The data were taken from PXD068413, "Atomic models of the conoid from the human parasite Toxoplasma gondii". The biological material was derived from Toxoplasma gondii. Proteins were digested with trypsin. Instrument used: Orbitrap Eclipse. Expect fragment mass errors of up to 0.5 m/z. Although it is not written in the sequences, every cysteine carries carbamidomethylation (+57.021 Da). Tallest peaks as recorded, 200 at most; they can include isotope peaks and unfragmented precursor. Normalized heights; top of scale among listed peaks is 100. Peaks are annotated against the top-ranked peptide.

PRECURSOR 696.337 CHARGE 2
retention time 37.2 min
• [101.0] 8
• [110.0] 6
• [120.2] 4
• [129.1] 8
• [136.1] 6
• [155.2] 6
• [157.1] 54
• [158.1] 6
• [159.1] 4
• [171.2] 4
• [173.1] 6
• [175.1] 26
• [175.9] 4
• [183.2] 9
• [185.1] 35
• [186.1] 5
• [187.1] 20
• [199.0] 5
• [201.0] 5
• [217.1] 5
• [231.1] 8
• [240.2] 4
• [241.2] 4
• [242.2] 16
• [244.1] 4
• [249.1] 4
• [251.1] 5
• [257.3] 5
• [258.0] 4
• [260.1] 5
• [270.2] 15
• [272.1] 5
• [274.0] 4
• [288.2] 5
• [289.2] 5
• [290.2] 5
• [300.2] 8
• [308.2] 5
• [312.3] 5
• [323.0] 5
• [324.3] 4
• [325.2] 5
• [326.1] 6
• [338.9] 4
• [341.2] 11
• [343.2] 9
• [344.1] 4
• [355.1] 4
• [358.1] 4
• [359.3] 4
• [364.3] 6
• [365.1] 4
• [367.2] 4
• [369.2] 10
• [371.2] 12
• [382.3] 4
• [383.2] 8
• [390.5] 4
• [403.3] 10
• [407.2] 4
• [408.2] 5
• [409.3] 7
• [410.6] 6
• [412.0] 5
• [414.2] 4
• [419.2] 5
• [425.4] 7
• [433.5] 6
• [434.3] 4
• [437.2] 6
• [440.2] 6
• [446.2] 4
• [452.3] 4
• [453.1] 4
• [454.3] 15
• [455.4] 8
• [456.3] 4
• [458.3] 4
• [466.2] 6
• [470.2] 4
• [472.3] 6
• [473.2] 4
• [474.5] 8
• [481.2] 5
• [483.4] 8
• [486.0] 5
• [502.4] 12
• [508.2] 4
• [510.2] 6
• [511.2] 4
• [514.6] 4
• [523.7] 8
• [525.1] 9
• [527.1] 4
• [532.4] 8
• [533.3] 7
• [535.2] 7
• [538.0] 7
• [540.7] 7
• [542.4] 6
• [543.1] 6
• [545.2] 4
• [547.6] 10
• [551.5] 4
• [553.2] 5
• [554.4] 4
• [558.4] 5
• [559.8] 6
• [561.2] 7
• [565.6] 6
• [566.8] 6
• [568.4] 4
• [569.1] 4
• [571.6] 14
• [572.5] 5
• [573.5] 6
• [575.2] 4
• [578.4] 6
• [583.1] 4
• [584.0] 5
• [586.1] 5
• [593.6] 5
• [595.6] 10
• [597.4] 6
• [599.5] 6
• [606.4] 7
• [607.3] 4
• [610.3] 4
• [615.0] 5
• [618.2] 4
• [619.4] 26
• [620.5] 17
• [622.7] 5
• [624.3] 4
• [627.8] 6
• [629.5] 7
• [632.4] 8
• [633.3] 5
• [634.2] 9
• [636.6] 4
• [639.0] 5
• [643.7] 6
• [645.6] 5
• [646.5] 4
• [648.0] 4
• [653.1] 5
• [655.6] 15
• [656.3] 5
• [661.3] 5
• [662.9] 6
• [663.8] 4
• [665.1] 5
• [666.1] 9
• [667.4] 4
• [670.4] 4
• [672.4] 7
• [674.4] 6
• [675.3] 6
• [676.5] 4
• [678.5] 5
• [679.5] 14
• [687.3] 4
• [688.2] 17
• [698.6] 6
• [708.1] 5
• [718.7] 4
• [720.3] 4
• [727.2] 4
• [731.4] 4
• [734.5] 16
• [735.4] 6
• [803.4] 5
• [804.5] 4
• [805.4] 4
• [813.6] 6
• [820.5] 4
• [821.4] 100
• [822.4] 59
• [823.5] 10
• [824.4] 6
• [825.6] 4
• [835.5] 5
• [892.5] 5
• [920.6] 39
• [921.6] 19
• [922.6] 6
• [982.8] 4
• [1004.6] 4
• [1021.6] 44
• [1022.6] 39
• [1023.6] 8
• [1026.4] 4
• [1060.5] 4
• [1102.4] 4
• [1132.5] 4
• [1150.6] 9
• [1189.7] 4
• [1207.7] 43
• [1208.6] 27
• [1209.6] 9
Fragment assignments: 175.1 [y(1)], 403.3 [y(3)], 532.4 [y(4)], 619.4 [y(5)], 734.5 [y(6)], 821.4 [y(7)], 920.6 [y(8)], 1021.6 [y(9)], 1150.6 [y(10)], 1207.7 [y(11)], 185.1 [b(2)], 242.2 [b(3)], 371.2 [b(4)], 472.3 [b(5)], 571.6 [b(6)], 502.4 [y(9)-H2O++], 595.6 [y(11)-H2O++], 454.3 [b(5)-H2O], 343.2 [a(4)], 157.1 [a(2) or y(1)-H2O], 572.5 [b(6) 13C], 735.4 [y(6) 13C], 822.4 [y(7) 13C], 921.6 [y(8) 13C], 1208.6 [y(11) 13C]
Top hit: ALGQ[+0.9840]TVSDSEIDR - secure, 99%
Matched intensity: 37%
Bond coverage: 10 of 12
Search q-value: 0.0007
Protein: Myosin regulatory light chain, putative (TGME49_315780, A0A125YT29)
Residues: 44-56
Taxon: Toxoplasma gondii
Measured neutral mass: 1390.659 Da